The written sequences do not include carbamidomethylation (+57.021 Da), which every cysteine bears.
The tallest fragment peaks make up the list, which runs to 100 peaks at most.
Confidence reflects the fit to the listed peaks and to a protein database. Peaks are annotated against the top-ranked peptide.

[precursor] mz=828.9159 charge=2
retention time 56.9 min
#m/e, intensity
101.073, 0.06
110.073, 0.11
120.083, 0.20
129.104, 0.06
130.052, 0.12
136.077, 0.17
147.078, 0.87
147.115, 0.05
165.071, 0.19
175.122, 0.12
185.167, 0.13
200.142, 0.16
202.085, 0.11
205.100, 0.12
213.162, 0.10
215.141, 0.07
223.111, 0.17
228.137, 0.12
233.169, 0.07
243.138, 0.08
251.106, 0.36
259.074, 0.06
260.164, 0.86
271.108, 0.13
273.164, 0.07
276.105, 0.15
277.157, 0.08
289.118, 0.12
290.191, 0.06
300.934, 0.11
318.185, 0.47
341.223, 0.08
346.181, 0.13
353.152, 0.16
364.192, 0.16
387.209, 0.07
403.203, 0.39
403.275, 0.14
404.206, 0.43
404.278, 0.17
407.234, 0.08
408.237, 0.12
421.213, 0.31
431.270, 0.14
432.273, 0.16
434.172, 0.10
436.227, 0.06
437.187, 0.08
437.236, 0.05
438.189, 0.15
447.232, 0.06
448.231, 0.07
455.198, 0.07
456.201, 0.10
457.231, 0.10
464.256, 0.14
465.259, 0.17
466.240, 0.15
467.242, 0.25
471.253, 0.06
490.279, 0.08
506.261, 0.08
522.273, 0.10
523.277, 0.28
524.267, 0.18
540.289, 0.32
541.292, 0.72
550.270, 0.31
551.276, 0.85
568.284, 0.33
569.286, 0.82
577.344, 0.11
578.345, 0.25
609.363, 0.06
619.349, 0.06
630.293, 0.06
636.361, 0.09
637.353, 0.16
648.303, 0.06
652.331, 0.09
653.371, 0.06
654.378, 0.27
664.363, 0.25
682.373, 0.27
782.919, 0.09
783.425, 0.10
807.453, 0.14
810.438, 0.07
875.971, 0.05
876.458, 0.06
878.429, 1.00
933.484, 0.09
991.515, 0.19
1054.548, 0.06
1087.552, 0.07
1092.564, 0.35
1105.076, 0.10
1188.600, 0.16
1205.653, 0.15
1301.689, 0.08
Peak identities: 120.083 is immonium F; 136.077 is immonium Y; 175.122 is y(1); 202.085 is b(2); 271.108 is b(3)-H2O; 289.118 is b(3); 434.172 is b(4)-H2O; 648.303 is b(6)-H2O; 652.331 is y(5); 876.458 is b(8); 878.429 is y(7); 991.515 is y(8); 1092.564 is y(9); 1205.653 is y(10)
Best hit: SNSYLTLPEGFICR (0.99)
Chemical formula: C73H113N19O23S | Precursor mass error: +11.8 ppm | Matched intensity: 16% | Backbone bonds with an ion: 9 of 13 | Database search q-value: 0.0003 | From protein: tRNA(Ile)-lysidine synthase (tilS, A0AAW9JWH2) | Protein positions: 304-317 | Measured neutral mass: 1655.817 Da | Residues the ladder does not order: S1-N2, G10-C13

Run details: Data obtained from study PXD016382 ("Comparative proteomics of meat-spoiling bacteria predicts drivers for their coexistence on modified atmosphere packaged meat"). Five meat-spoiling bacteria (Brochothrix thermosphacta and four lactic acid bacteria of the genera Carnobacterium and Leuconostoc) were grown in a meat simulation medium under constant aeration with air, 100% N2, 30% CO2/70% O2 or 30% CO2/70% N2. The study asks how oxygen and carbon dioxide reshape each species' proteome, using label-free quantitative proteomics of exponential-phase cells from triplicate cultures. Peptides were produced with trypsin as the protease. The spectra come from Q Exactive HF-X, and fragmentation was by HCD.